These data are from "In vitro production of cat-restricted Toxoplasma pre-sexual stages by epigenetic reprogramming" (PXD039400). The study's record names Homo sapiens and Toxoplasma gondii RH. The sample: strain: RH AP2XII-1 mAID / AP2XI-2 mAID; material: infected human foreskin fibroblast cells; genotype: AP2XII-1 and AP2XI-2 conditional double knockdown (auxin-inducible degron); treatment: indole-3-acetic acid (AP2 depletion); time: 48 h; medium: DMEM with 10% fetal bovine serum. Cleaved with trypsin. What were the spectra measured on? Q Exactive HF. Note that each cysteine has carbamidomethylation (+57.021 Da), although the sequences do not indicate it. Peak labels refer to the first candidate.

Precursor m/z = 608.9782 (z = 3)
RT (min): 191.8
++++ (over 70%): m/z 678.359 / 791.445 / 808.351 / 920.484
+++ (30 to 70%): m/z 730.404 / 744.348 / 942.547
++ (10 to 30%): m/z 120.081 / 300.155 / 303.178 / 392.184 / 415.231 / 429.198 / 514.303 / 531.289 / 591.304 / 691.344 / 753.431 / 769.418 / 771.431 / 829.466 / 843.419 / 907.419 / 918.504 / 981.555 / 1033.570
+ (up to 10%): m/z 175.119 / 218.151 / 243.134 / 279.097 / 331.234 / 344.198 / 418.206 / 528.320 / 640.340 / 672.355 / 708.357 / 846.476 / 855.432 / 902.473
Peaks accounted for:
- y7, 808.351
- y8, 907.419
- b3, 344.198
- b5, 514.303
- b9, 918.504
- y7-CH4SO, 744.348
- y8-CH4SO, 843.419
- b8-H2O, 753.431
- internal-PFVA, 415.231
- internal-PFVAI, 528.320
- immonium F, 120.081
Likeliest peptide: VPFVAISGFVGDNM[+15.9949]VEK (90%)
Modified residues: oxidation on M14
Molecular formula: C83H129N19O25S
Calculated mass: 1823.9128 Da
Mass error: -0.0 ppm
Share of listed intensity explained: 29%
Bonds covered: 4 of 16
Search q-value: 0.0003
Protein match: Elongation factor 1-alpha (BN1205_013060, A0A0F7US18)
Location: 186-202
Taxon: Toxoplasma gondii
Neutral mass: 1823.913 Da
Order not shown by the fragments: V1-F3, V4-A5, I6-F9, G11-K17